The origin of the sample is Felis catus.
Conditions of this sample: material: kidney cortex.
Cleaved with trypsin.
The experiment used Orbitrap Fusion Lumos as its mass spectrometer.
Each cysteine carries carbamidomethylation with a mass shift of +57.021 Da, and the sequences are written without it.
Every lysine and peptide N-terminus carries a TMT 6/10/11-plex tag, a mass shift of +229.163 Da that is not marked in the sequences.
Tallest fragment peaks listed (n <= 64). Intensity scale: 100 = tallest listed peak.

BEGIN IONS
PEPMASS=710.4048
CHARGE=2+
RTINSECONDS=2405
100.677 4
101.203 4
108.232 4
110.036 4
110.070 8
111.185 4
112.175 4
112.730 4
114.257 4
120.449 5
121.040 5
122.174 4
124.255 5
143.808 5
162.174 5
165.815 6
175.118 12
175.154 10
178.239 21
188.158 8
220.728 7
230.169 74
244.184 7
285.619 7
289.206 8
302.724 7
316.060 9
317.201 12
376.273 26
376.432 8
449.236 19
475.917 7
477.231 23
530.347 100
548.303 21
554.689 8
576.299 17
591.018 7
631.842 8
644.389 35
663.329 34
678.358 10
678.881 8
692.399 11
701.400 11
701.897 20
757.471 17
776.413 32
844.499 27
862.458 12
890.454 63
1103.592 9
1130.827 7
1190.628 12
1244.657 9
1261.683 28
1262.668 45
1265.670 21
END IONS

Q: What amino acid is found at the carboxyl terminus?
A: K (lysine).

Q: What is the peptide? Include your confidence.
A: SCVSLNPGK
Estimated probability: 0.99
Other possibilities: none in contention

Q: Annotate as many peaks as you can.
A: 230.169: intact tag | 289.206: a1 | 317.201: b1 | 376.273: y1 | 449.236: a2 | 477.231: b2 | 530.347: y3 | 548.303: a3 | 576.299: b3 | 644.389: y4 | 663.329: b4 | 701.400: prec-H2O²⁺ | 757.471: y5 | 776.413: b5 | 844.499: y6 | 862.458: a6 | 890.454: b6 | 1103.592: y8

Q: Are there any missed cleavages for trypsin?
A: Count: 0.

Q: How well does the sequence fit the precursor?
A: With a calculated m/z of 710.4051, the error comes to -0.5 ppm.

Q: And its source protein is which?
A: Mannose receptor C-type 1 (MRC1, A0ABI7XE34), residues 315 to 323.

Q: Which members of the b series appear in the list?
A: b1, b2, b3, b4, b5 and b6.